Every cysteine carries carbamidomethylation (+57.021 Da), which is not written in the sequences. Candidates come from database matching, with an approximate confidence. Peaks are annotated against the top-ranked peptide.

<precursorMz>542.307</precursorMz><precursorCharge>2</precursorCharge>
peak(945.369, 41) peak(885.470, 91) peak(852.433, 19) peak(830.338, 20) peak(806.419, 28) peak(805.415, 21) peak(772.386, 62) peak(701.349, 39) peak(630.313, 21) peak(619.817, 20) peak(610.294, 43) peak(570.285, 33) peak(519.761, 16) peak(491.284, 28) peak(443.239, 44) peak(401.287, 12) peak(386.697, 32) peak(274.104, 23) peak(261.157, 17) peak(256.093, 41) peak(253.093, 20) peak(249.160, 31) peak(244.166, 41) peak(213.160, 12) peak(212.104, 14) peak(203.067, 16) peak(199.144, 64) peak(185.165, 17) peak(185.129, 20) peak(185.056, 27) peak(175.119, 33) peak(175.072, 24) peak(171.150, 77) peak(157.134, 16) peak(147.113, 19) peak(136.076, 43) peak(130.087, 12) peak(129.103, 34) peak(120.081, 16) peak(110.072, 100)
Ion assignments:
| m/z | ion |
|---|---|
| 175.119 | y1 |
| 630.313 | y5 |
| 701.349 | y6 |
| 772.386 | y7 |
| 386.697 | y7^2 |
| 885.470 | y8 |
| 443.239 | y8^2 |
| 199.144 | b2 |
| 171.150 | a2 |
| 157.134 | internal-LA-CO |
| 185.129 | internal-LA |
| 185.165 | internal-VL-CO |
| 213.160 | internal-VL |
| 110.072 | Imm-H |
| 120.081 | Imm-F |
Top hit: VVLAANHFGR
Match confidence: firm
Also possible: n/a
PTMs: none; Formula: C49H78N16O12; Theoretical neutral mass: 1082.5985 Da; Bonds covered: 5 of 9; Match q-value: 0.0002

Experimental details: The sample derives from Homo sapiens. Experimental condition: run type: pooled QC; method: Q Exactive HF-X, label-free data-dependent acquisition, unfractionated. Proteins were cut into peptides with trypsin. Fragmentation technique: HCD.